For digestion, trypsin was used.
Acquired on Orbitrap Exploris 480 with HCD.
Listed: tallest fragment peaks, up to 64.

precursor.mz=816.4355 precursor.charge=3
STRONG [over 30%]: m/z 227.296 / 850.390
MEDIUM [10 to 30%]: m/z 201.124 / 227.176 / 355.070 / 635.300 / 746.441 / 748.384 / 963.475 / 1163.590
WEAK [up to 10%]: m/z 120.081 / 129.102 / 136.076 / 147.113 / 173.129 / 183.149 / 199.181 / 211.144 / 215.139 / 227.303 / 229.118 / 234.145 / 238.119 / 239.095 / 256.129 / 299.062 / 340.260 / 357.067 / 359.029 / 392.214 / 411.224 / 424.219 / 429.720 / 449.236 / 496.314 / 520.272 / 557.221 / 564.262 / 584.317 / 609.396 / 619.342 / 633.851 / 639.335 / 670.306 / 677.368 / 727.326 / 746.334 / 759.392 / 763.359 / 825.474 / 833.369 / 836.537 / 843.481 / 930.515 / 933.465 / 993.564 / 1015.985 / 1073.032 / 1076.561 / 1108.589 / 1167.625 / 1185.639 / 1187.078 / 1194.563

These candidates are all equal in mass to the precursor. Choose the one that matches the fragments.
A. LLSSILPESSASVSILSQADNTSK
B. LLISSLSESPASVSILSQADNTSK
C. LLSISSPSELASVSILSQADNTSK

(B)
Ion types: b and y; matched: 13 for A, 16 for B and 13 for C.

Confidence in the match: near certain, 99%
Peak assignments: 147.113 = y1, 234.145 = y2, 449.236 = y4, 564.262 = y5, 635.300 = y6, 763.359 = y7, 850.390 = y8, 963.475 = y9, 1076.561 = y10, 1163.590 = y11, 759.392 = y15++, 227.176 = b2, 340.260 = b3, 843.481 = b8, 930.515 = b9, 1185.639 = b12, 129.102 = y1-H2O, 746.334 = y7-NH3, 833.369 = y8-NH3, 496.314 = b5-H2O, 609.396 = b6-H2O, 825.474 = b8-H2O, 199.181 = a2, 238.119 = int. SPA-H2O, 256.129 = int. SPA